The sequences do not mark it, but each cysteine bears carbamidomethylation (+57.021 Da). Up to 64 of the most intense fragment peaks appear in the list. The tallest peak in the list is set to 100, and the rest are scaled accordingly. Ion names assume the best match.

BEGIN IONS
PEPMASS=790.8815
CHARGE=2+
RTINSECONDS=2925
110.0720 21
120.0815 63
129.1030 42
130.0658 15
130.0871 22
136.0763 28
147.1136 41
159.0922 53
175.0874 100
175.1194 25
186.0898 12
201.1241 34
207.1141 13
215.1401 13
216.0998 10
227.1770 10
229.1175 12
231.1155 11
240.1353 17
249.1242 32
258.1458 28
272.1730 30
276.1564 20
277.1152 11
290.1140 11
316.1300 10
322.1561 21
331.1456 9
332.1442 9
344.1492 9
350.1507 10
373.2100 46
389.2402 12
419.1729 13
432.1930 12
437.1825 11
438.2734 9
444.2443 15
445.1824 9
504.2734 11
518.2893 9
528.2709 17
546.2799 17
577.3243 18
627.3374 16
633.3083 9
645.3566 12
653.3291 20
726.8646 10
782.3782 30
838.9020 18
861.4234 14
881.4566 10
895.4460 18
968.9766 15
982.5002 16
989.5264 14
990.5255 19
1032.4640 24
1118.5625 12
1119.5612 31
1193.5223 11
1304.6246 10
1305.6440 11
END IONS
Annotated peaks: imm(F) at 120.0815, imm(W) at 159.0922, y(1)-H2O at 129.1030, y(1) at 147.1136, a(2) at 249.1242, parent-NH3^2+ at 782.3782, y(2)-H2O at 258.1458, y(1)-NH3 at 130.0871, y(2) at 276.1564, y(7) at 861.4234, y(8) at 989.5264, y(3) at 389.2402, y(9) at 1118.5625, y(4) at 504.2734, b(2) at 277.1152, y(10) at 1304.6246, internal VED at 344.1492, b(3)-H2O at 445.1824, y(5) at 633.3083
Suggested sequence: EFWEKEVEDIEK (0.99)
Formula: C72H105N15O25
Precursor error: +5.0 ppm
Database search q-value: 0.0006
Protein: Phosphoenolpyruvate carboxykinase, cytosolic [GTP] (PCK1, P35558)
Taxon: Homo sapiens
Stretches of unproven order: E1-F2, E6-V7

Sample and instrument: In terms of species, the sample is from Homo sapiens. Protease used: trypsin. These are HCD spectra acquired on Q Exactive.